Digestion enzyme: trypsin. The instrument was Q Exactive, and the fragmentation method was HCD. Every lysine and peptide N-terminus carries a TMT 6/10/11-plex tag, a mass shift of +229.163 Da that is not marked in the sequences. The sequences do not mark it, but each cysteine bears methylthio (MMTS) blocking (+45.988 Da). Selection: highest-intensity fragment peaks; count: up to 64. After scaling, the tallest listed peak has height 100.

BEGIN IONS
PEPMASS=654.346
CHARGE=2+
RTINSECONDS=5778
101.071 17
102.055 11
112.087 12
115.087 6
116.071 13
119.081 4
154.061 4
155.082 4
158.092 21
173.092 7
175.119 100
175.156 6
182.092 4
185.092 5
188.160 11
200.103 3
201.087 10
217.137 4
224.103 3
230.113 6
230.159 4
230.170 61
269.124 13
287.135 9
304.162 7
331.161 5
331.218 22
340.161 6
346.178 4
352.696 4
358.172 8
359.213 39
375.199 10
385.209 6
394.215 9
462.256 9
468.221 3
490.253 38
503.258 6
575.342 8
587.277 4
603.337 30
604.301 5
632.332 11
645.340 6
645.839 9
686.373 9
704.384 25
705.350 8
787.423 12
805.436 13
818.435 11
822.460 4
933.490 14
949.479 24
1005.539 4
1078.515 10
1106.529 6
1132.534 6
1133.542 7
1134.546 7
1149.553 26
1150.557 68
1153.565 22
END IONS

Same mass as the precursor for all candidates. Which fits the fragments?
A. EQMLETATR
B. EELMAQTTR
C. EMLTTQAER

The peptide is EMLTTQAER (C). Per candidate, the matched b and y ions number 3 for A, 3 for B and 14 for C.

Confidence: confident
Peak labels:
imm. Q	101.071
imm. E	102.055
imm. R-NH3	112.087
y1-NH3	158.092
internal AE-CO	173.092
y1	175.119
internal QA	200.103
internal AE	201.087
internal TQ	230.113
cleaved tag	230.170
y2-NH3	287.135
y2	304.162
internal TTQ	331.161
a1	331.218
internal MLT	346.178
y3-NH3	358.172
b1	359.213
y3	375.199
a2	462.256
b2	490.253
y4	503.258
a3	575.342
y5-NH3	587.277
b3	603.337
y5	604.301
parent-H2O 2+	645.340
parent-H2O 2+ iso1	645.839
b4-H2O	686.373
b4	704.384
y6	705.350
b5-H2O	787.423
b5	805.436
y7	818.435
b6	933.490
y8	949.479